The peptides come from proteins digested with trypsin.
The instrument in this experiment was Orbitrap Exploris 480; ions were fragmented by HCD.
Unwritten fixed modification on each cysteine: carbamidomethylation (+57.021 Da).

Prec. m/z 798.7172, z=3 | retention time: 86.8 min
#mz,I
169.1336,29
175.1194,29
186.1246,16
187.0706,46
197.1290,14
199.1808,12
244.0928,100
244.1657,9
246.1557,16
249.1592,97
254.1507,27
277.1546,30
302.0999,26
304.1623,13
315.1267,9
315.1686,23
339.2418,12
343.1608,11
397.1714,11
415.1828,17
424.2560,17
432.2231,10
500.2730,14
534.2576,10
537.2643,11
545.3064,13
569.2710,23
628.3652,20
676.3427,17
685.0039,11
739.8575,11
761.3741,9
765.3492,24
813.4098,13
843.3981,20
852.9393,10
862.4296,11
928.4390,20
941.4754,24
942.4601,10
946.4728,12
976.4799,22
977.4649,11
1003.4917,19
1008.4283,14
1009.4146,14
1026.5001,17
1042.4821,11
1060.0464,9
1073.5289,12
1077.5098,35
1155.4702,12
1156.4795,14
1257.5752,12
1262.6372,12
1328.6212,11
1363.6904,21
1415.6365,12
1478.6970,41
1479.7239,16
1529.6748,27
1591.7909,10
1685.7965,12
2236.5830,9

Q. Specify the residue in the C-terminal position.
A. Residue: arginine (R).

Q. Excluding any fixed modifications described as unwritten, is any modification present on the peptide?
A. Negative.

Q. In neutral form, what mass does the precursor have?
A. 2393.130 Da; that is (m/z − 1.00728) times 3.

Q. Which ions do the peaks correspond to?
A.
175.1194: y1
187.0706: b2
244.0928: b3
246.1557: y2
254.1507: int GVP
315.1686: a4
343.1608: b4
424.2560: int PVGLG
432.2231: y4
545.3064: y5
676.3427: y6
765.3492: y16^2
813.4098: y7
843.3981: y18^2
928.4390: y20^2
941.4754: y9
1026.5001: y22^2
1257.5752: y12
1328.6212: y13
1415.6365: y14
1529.6748: y16
1685.7965: y18

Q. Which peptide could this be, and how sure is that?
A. DAGVPVGLGVGGSASNDGAHMLGEAR
Assignment confidence: confident
Competing matches: n/a

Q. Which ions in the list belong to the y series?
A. y1, y2, y4, y5, y6, y7, y9, y12, y13, y14, y16, y18, y20 and y22.

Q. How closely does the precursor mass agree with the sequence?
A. The m/z should be 798.7204 in theory, so the error is -4.0 ppm.

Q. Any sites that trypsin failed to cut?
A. Zero missed sites.

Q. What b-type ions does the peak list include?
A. b2, b3 and b4.